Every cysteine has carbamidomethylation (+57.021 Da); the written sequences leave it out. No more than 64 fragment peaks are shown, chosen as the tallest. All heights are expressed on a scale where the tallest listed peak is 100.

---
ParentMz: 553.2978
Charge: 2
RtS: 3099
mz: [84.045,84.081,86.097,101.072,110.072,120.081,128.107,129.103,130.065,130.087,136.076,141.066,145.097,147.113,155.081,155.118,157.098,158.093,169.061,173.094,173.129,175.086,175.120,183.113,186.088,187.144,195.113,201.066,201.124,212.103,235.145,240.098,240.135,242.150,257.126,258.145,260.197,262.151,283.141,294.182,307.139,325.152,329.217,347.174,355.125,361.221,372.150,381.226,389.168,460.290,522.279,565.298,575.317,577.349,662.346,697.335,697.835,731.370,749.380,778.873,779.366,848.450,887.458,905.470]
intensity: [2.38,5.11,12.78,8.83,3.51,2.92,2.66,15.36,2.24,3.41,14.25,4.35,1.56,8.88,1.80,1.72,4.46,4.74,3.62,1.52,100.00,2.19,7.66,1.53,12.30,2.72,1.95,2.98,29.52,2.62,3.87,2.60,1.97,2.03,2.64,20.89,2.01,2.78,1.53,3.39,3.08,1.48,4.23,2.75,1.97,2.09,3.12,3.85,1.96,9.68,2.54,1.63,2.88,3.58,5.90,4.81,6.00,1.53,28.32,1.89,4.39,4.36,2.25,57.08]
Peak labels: internal VG-CO 129.10 | internal VG 157.10 | y1-NH3 158.09 | a2 173.13 | y1 175.12 | b2-H2O 183.11 | b2 201.12 | b3-H2O 240.14 | b3 258.15 | y2 262.15 | y3 361.22 | internal VSSD 389.17 | y4 460.29 | y5 575.32 | y6 662.35 | y7-H2O 731.37 | y7 749.38 | y8 848.45 | y9-H2O 887.46 | y9 905.47
Best match: TVGVSSDVVSR
Confidence: very high
PTMs: none | Chemical formula: C45H80N14O18 | Mass error: +3.2 ppm | From protein: MICOS complex subunit MIC19 (chch-3, Q21551) | Species: Caenorhabditis elegans | Precursor neutral mass: 1104.581 Da

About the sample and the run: Species listed for the study: Caenorhabditis elegans and Homo sapiens. For digestion, trypsin was used. Data were collected with HCD fragmentation on Q Exactive HF.